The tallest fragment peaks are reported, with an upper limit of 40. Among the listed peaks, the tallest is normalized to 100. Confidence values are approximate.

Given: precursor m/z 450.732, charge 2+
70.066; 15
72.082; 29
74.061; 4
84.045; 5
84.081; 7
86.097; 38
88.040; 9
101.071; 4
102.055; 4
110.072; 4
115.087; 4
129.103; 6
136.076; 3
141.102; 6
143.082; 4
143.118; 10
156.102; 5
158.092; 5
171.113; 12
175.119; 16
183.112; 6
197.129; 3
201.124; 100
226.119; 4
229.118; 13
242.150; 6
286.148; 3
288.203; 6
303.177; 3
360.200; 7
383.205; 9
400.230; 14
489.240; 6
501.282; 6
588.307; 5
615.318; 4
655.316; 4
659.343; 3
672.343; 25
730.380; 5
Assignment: DLGNTPQR [confident]
Molecular formula: C36H61N13O14
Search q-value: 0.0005
Protein match: Anion-transporting ATPase (MSMEI_6034, I7GFH8)
Measured neutral mass: 899.449 Da
Order not fixed by the main ion series: D1-L2
What each peak is: 70.066 is P immonium | 74.061 is T immonium | 84.045 is Q-NH3 immonium | 86.097 is L/I immonium | 88.040 is a1 | 101.071 is Q immonium | 158.092 is y1-NH3 | 175.119 is y1 | 201.124 is a2 | 226.119 is PQ internal | 229.118 is b2 | 286.148 is y2-NH3 | 303.177 is y2 | 383.205 is y3-NH3 | 400.230 is y3 | 501.282 is y4 | 615.318 is y5 | 655.316 is y6-NH3 | 672.343 is y6
Likely interfering peptide: VAAAVEGAGR (2+, m/z 450.75): 171.113 is b2 | 242.150 is b3 | 360.200 is y4 | 489.240 is y5 | 588.307 is y6 | 659.343 is y7 | 730.380 is y8

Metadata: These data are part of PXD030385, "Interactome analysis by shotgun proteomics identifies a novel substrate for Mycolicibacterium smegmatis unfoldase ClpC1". This sample is of Mycolicibacterium smegmatis MC2 155 origin. Interactome of the ClpC1 unfoldase in Mycolicibacterium smegmatis was profiled by co-immunoprecipitation of FLAG-tagged ClpC1 constructs and LC-MS/MS. Constructs were wild type, a Walker B trap mutant, the N-terminal domain only and the core without the N-terminal domain, with an empty-vector control, in biological triplicates. Sample conditions: strain: MC2155; treatment: anti-FLAG co-immunoprecipitation. Protein digestion was performed with trypsin. MS instrument: Q Exactive.